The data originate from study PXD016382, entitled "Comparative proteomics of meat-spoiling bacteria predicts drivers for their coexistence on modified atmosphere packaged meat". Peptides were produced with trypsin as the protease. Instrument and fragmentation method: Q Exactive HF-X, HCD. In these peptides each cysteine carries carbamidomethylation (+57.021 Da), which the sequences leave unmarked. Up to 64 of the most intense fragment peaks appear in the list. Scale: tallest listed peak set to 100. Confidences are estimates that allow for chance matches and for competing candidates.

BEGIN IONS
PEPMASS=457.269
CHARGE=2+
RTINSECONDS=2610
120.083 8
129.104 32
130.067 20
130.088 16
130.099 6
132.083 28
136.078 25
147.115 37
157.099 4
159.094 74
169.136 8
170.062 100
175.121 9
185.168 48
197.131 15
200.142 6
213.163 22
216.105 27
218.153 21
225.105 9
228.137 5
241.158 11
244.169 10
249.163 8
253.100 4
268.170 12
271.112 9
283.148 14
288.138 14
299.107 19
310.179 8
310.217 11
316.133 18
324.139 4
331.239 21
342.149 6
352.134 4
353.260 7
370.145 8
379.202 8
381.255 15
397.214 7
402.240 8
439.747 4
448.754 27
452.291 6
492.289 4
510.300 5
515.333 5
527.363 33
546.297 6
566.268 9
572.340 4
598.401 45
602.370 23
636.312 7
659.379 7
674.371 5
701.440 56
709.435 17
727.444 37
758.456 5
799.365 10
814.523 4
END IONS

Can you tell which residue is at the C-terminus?
Lysine, written K.

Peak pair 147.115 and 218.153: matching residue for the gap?
That is a gap of 71.038, so it matches alanine (A) (residue mass 71.037).

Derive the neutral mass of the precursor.
Computed: 912.523 Da. Method: (m/z − 1.00728) × 2.

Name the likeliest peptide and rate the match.
1. WEAPVIAK | 99%

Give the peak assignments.
- 159.094: W immonium
- 598.401: y_6
- 147.115: y_1
- 727.444: y_7
- 527.363: y_5
- 129.104: y_1-H2O
- 448.754: p-NH3^2
- 331.239: y_3
- 218.153: y_2
- 316.133: b_2
- 709.435: y_7-H2O
- 130.088: y_1-NH3
- 381.255: int. APVI
- 288.138: a_2
- 268.170: int. APV
- 310.217: int. PVI
- 397.214: int. EAPV
- 200.142: y_2-H2O

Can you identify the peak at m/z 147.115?
At m/z 147.115 the ion is y_1, which denotes the last residue (K), charge 1+.